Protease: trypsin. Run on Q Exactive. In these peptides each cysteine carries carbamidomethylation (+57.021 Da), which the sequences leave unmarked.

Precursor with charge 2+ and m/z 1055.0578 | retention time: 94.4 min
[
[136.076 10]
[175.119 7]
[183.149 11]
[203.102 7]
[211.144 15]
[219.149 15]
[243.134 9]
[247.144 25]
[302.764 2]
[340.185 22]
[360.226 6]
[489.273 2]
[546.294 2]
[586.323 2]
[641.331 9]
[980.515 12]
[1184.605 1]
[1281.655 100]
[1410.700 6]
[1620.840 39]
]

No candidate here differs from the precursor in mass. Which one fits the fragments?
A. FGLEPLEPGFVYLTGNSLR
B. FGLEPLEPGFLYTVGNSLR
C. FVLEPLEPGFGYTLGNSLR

C

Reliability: 0.99
Annotation: y12 (1281.655) | b15 (1620.840) | b2 (247.144) | int LEP (340.185) | int PL (211.144) | a2 (219.149) | y9 (980.515) | int PL-CO (183.149) | imm(Y) (136.076) | int LE (243.134) | y12++ (641.331) | y1 (175.119) | b3 (360.226) | y13 (1410.700) | b5 (586.323) | b4 (489.273) | y5 (546.294) | y11 (1184.605)